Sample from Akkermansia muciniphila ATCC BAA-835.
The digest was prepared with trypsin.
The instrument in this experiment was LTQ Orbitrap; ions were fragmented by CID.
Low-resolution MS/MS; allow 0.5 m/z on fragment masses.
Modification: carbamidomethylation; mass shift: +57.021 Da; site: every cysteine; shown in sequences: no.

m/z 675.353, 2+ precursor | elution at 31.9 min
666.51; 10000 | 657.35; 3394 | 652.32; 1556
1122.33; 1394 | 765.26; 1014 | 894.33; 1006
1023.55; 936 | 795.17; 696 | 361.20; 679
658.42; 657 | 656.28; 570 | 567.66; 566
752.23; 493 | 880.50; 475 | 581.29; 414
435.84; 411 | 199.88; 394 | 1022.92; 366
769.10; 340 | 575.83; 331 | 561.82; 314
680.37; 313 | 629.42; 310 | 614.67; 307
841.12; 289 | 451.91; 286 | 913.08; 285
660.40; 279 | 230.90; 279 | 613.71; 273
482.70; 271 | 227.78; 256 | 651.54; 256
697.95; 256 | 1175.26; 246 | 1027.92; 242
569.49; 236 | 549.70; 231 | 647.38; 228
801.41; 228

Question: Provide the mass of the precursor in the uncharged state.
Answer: 1348.691 Da, obtained as 2 × (m/z − 1.00728).

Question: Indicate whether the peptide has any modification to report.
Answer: No.

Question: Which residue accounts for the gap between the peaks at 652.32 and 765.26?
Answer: Here the gap is 112.94, a match for leucine or isoleucine (L/I) with its residue mass of 113.08.

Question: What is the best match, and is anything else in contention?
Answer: QVVEEIAEFGTK (prob. 99%)

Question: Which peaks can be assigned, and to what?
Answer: {"a2+": 199.88, "y10++": 561.82, "y5+": 581.29, "y6+": 652.32, "p-H2O++": 666.51, "b6-H2O+": 680.37, "b7-NH3+": 752.23, "y7+": 765.26, "b7+": 769.10, "b8-H2O+": 880.50, "y8+": 894.33, "y9+": 1023.55, "y10+": 1122.33}

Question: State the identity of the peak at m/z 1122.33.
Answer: The peak at m/z 1122.33 belongs to y10+, i.e. the last 10 residues (VEEIAEFGTK), charge 1+.